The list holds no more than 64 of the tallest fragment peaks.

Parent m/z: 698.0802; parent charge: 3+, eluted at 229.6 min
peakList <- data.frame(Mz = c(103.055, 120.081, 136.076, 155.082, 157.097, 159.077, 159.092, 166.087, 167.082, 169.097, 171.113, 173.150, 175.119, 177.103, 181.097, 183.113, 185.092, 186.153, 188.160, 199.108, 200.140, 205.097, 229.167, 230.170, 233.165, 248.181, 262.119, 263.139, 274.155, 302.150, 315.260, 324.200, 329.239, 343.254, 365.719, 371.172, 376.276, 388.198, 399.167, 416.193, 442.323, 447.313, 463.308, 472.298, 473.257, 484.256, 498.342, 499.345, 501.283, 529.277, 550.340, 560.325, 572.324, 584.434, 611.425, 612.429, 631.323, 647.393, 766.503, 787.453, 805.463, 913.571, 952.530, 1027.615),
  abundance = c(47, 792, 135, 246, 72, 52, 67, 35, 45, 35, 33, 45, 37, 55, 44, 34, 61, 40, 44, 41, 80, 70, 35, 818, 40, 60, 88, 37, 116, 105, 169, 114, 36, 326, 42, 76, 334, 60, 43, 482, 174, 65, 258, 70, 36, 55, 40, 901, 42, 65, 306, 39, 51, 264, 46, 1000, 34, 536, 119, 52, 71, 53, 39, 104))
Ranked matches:
* [+229.1629]-IVGIPGFNIFGTPSSK[+229.1629] (prob. 99%)
PTMs: a TMT 6/10/11-plex tag on the N-terminus and a TMT 6/10/11-plex tag on K16
Formula: C93[13C]8H160N20[15N]2O25
Calculated mass: 2091.2134 Da
Error: +2.6 ppm
Species: Emiliania huxleyi
Observed mass: 2091.219 Da
Order taken from the database: P5-G6, G11-T12
Ion assignments:
- Imm-F, 120.081
- int PG, 155.082
- int VG, 157.097
- int GT, 159.077
- int PS-H2O, 167.082
- int GI, 171.113
- int GF-CO, 177.103
- int TP-H2O, 181.097
- int PS, 185.092
- int TP, 199.108
- int GF, 205.097
- intact tag, 230.170
- int FN, 262.119
- int PGF, 302.150
- a1, 315.260
- y4++, 324.200
- b1, 343.254
- y5-H2O++, 365.719
- y1, 376.276
- int PGFN, 416.193
- b2, 442.323
- y2, 463.308
- b3, 499.345
- int PGFNI, 529.277
- y3, 550.340
- a4, 584.434
- b4, 612.429
- y4, 647.393
- b6, 766.503
- y6-H2O, 787.453
- y6, 805.463
- b7, 913.571
- y7, 952.530
- b8, 1027.615

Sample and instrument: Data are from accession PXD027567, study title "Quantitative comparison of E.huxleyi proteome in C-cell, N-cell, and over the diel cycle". The biological source of the sample is Emiliania huxleyi. Proteolytic enzyme: trypsin. Instrument: Q Exactive HF, HCD.